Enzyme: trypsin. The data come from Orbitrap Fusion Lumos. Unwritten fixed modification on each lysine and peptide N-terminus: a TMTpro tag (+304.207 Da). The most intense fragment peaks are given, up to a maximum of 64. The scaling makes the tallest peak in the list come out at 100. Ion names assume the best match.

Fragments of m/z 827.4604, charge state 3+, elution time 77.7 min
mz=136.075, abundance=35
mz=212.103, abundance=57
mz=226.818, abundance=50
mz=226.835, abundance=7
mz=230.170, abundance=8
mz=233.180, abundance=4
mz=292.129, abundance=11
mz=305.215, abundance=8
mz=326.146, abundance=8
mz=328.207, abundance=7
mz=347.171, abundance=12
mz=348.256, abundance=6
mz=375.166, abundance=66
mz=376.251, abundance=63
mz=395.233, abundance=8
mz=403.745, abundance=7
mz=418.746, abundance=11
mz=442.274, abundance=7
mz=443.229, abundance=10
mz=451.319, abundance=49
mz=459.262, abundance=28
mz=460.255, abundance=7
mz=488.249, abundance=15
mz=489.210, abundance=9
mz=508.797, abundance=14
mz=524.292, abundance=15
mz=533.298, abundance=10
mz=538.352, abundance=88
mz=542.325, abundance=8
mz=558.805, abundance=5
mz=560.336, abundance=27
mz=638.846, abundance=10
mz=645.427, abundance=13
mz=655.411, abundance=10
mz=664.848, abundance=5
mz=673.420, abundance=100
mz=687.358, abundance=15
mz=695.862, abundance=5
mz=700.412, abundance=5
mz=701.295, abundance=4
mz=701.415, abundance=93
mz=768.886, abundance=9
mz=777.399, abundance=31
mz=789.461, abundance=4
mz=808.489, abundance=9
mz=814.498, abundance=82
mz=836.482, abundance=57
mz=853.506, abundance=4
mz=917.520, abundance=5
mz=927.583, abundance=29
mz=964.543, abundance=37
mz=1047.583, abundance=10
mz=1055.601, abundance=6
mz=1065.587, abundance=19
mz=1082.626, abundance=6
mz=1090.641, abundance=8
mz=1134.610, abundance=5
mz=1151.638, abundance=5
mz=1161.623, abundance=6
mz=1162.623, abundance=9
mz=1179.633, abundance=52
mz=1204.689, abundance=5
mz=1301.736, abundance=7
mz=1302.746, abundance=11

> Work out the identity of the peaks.
451.319 y1 +K, 538.352 y2 +S, 701.415 y3 +Y, 814.498 y4 +L, 927.583 y5 +I, 1090.641 y6 +Y, 1204.689 y7 +N, 1301.736 y8 +P, 376.251 b1 +A, 560.336 b3 +PS, 673.420 b4 +L, 836.482 b5 +Y, 964.543 b6 +Q, 1065.587 b7 +T, 1179.633 b8 +N, 542.325 b3-H2O, 655.411 b4-H2O, 1047.583 b7-H2O, 1161.623 b8-H2O, 348.256 a1, 645.427 a4, 808.489 a5, 1151.638 a8, 212.103 int. NP, 292.129 int. YQ, 326.146 int. NPN, 375.166 int. PNY, 488.249 int. PNYI, 489.210 int. NPNY, 136.075 imm. Y, 305.215 whole tag, 1162.623 b8-H2O isotope, 1302.746 y8 isotope

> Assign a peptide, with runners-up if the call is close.
  APSLYQTNPNYILYSK (high)
  APSLYQTNPNYLLYSK (very low)